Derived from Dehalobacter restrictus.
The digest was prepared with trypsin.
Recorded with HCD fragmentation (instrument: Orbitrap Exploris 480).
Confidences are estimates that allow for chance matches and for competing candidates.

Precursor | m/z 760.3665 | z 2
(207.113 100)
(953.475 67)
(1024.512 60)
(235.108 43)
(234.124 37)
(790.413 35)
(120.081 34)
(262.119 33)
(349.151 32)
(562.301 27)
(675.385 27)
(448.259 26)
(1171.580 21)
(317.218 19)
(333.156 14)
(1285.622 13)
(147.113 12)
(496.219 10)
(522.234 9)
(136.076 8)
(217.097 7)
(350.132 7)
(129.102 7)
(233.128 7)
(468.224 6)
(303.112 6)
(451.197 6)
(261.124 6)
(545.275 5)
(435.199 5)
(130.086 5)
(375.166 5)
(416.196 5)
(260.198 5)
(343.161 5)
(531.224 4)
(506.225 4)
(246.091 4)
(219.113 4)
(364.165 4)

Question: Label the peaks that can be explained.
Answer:
147.113	y1+ +K
260.198	y2+ +L
317.218	y3+ +G
448.259	y4+ +M
562.301	y5+ +N
675.385	y6+ +I
790.413	y7+ +D
953.475	y8+ +Y
1024.512	y9+ +A
1171.580	y10+ +F
1285.622	y11+ +N
235.108	b2+ +SF
349.151	b3+ +N
496.219	b4+ +F
129.102	y1-H2O+
130.086	y1-NH3+
545.275	y5-NH3+
217.097	b2-H2O+
207.113	a2+
468.224	a4+
219.113	FA internal
234.124	FN-CO internal
246.091	NM internal
262.119	FN internal
303.112	NMG internal
333.156	NFA internal
343.161	DIN internal
350.132	AYD internal
416.196	INMG internal
506.225	YDIN internal
120.081	imm. F
136.076	imm. Y

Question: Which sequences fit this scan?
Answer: SFNFAYDINMGLK [firm]

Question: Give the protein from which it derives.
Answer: Formate--tetrahydrofolate ligase (fhs, A0A857DEV4), residues 435 to 447.

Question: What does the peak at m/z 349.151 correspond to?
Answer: The m/z 349.151 peak is b3+, meaning the first 3 residues (SFN), charge 1+.